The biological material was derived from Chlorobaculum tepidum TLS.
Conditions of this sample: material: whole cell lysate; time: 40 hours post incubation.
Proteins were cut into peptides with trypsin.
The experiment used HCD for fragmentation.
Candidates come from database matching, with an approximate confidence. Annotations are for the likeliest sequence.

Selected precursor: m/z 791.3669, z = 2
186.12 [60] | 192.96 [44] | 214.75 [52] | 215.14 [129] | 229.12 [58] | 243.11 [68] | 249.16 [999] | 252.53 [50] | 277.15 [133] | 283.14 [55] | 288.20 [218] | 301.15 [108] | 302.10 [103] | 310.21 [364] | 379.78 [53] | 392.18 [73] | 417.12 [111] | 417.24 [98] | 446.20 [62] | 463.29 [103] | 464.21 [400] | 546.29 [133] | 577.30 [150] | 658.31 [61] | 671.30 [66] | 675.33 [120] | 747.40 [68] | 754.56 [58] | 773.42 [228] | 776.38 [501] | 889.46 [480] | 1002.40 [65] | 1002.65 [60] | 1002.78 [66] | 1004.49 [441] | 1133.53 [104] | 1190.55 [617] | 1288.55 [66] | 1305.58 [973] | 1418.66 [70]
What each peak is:
249.16 a2+
1305.58 y11+
1190.55 y10+
776.38 y6+
889.46 y7+
1004.49 y8+
288.20 y2+
277.15 b2+
546.29 y4+
215.14 internal IT
675.33 y5+
417.12 internal N(deam)GED
1133.53 y9+
302.10 internal N(deam)GE
417.24 y3+
392.18 b3+
1418.66 y12+
1288.55 y11-NH3+
658.31 y5-NH3+
229.12 internal LN(deam)
First choice: YLN(deam)GEDITEEEIR
ID confidence: very high, 99%
Next best: n/a
Precursor mass error: -0.9 ppm | Share of listed intensity explained: 72% | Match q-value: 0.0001 | Organism: Chlorobaculum tepidum